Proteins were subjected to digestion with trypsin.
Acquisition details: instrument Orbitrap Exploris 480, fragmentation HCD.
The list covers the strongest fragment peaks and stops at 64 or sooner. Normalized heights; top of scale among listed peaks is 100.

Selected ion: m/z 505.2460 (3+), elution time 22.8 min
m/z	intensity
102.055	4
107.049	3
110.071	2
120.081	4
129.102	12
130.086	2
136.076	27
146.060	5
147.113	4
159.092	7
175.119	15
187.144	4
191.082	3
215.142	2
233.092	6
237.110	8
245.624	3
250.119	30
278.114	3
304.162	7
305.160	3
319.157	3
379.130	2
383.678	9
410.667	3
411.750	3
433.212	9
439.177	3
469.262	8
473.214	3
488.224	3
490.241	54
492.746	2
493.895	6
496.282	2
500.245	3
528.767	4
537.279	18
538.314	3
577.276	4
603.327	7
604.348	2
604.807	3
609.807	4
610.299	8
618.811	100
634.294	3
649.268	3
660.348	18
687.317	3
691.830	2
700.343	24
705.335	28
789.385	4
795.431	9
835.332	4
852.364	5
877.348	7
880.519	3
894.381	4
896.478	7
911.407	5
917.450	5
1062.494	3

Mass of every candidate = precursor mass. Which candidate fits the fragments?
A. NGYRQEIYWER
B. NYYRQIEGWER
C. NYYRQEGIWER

Choice C (NYYRQEGIWER). Number of matched b and y ions: 5 for A, 10 for B and 13 for C.

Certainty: 0.99
Peak identities:
mz,ion
175.119,y1
304.162,y2
490.241,y3
245.624,y3^2+
603.327,y4
660.348,y5
789.385,y6
917.450,y7
537.279,y8^2+
618.811,y9^2+
700.343,y10^2+
278.114,b2
911.407,b7
473.214,y3-NH3
237.110,y3-NH3^2+
528.767,y8-NH3^2+
609.807,y9-H2O^2+
610.299,y9-NH3^2+
691.830,y10-NH3^2+
894.381,b7-NH3
250.119,a2
577.276,YRQE internal
102.055,immonium E
136.076,immonium Y
159.092,immonium W